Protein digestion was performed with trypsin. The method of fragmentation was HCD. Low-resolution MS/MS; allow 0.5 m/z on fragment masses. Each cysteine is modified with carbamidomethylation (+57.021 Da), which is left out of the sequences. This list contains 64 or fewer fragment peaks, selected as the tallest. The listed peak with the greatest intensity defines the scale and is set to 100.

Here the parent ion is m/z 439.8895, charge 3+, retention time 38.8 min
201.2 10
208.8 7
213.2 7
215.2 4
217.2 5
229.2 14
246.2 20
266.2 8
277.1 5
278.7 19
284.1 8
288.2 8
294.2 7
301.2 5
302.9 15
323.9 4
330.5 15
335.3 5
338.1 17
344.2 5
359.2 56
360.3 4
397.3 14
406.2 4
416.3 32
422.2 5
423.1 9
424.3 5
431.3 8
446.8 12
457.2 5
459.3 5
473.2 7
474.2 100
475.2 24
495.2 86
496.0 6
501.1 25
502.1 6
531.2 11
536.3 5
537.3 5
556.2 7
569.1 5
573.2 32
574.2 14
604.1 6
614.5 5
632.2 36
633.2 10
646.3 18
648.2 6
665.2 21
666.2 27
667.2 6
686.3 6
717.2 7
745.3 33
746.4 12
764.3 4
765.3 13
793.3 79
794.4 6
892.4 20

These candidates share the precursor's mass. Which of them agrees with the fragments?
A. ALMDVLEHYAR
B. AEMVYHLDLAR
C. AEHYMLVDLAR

AEHYMLVDLAR (C).

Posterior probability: 0.90
Matched peaks: b2 at 201.2, y2 at 246.2, b3 at 338.1, y3 at 359.2, y3 iso1 at 360.3, y10+++ at 416.3, b7++ at 423.1, y4-NH3 at 457.2, a4 at 473.2, y4 at 474.2, y4 iso1 at 475.2, b4 at 501.1, b4 iso1 at 502.1, y5 at 573.2, y5 iso1 at 574.2, b5 at 632.2, b5 iso1 at 633.2, y6 at 686.3, b6 at 745.3, b6 iso1 at 746.4